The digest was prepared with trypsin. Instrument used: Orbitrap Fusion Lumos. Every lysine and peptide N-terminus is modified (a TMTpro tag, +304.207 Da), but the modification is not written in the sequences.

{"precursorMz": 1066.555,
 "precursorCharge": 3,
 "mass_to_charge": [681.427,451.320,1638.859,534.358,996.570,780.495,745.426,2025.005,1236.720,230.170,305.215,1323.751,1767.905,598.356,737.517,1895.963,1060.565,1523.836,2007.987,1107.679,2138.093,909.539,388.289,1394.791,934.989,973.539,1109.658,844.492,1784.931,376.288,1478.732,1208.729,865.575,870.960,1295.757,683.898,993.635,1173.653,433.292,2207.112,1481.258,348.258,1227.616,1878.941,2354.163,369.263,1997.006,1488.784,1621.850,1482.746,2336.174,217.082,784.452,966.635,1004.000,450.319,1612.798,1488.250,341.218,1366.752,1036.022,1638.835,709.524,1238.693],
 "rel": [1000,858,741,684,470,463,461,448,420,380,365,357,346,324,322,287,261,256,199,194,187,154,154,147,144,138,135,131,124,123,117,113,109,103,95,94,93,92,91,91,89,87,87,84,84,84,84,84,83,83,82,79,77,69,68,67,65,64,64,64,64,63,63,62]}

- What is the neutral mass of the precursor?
  Subtract 1.00728 from the m/z and multiply the result by 3: 3196.643 Da.

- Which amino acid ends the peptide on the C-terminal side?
  K = lysine.

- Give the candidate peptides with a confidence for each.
  KQQNESAEDEQELSEVFM[Oxidation]K (secure)

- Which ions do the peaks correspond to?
  681.427 [y3-CH4SO+], 451.320 [y1+], 1638.859 [b9+], 534.358 [y2-CH4SO+], 996.570 [y6-CH4SO+], 780.495 [y4-CH4SO+], 745.426 [y3+], 2025.005 [b12+], 1236.720 [b5+], 305.215 [cleaved tag], 1323.751 [b6+], 1767.905 [b10+], 598.356 [y2+], 737.517 [b1+], 1895.963 [b11+], 1060.565 [y6+], 1523.836 [b8+], 2007.987 [b12-NH3+], 1107.679 [b4+], 2138.093 [b13+], 909.539 [y5-CH4SO+], 1394.791 [b7+], 973.539 [y5+], 1109.658 [y7-CH4SO+], 844.492 [y4+], 1208.729 [a5+], 865.575 [b2+], 1295.757 [a6+], 993.635 [b3+], 1173.653 [y7+], 433.292 [b2++], 2207.112 [b14-H2O+], 1878.941 [b11-NH3+], 2354.163 [b15+], 369.263 [b1++], 1997.006 [a12+], 217.082 [internal-ES], 1004.000 [b12-H2O++], 1366.752 [y9-CH4SO+], 709.524 [a1+], 1238.693 [y8-CH4SO+]